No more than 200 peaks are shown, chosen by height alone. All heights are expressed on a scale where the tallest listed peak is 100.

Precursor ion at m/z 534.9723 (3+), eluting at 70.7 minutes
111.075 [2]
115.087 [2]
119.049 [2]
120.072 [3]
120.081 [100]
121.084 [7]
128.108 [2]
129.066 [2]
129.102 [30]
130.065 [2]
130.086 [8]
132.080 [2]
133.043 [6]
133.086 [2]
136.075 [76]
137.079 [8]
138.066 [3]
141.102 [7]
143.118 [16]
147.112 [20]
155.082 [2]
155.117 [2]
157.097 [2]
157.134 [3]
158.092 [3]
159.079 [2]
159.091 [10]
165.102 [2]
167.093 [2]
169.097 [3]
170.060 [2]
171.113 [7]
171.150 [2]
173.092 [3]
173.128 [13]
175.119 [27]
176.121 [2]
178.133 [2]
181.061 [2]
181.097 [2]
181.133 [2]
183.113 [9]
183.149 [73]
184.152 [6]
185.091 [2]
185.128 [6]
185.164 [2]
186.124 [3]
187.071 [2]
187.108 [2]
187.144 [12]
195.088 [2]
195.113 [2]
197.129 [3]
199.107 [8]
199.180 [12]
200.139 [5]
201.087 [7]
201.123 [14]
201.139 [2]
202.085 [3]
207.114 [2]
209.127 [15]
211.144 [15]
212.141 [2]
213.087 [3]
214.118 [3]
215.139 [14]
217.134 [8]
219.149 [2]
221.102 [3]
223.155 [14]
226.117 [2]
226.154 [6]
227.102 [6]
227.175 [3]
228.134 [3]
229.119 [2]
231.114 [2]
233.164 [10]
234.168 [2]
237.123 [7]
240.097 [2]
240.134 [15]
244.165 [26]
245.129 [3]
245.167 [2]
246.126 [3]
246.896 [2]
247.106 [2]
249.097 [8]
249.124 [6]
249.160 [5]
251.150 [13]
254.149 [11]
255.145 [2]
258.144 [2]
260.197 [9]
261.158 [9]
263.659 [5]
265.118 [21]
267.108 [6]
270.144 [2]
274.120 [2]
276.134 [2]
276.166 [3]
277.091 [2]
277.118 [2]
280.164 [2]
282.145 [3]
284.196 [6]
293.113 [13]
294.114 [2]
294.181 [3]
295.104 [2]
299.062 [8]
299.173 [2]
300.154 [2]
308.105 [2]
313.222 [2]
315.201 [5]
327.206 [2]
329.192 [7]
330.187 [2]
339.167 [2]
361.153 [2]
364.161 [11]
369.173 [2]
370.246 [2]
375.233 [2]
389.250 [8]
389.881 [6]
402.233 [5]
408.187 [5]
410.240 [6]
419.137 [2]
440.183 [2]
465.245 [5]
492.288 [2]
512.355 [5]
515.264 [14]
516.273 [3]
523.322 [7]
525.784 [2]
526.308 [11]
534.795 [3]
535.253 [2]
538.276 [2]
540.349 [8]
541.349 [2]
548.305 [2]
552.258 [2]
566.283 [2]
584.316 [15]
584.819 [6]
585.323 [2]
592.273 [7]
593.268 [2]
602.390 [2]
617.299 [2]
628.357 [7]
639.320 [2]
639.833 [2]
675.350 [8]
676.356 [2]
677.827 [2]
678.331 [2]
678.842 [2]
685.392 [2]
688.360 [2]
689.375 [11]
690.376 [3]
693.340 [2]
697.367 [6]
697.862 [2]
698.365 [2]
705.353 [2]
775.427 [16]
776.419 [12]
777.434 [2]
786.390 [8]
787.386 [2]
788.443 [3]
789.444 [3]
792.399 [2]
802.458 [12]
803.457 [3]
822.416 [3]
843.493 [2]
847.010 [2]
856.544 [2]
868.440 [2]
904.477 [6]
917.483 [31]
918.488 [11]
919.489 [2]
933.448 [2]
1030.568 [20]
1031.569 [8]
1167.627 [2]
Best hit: [+57.0215]-AKIGLIQFC[+57.0215]LSAPK [about even]
Matched peaks: y1 = 147.112 | y2 = 244.165 | y3 = 315.201 | y4 = 402.233 | y6 = 675.350 | y7 = 822.416 | y13 3+ = 492.288 | b1 = 129.066 | b3 = 370.246 | b5 = 540.349 | y1-H2O = 129.102 | y1-NH3 = 130.086 | y2-H2O = 226.154 | y5-H2O 2+ = 249.160 | y8-NH3 = 933.448 | b2-NH3 = 240.134 | b2-H2O 2+ = 120.081 | b4-NH3 = 410.240 | b5-NH3 = 523.322 | a5 = 512.355 | internal IGL = 284.196 | internal C[+57.0215]LS = 361.153 | Imm-C(cam) = 133.043 | y2 iso1 = 245.167 | b5 iso1 = 541.349 | y6 iso1 = 676.356

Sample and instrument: The sample material stems from Homo sapiens. The study examines how stable lentiviral overexpression of HDAC5 changes the proteome of four urothelial carcinoma cell lines (RT112, VM-Cub-1, SW1710, UM-UC-3), each compared with its vector-only control. A benign immortalized urothelial cell line (HBLAK) with vector only was included as a non-cancerous reference. The sample: strain: UM-UC-3; material: cultured cells; genotype: HDAC5 overexpression (lentiviral); health: urothelial carcinoma; medium: DMEM GlutaMAX with 10% fetal calf serum. The proteins were cleaved with trypsin. The instrument was Q Exactive, and the fragmentation method was HCD.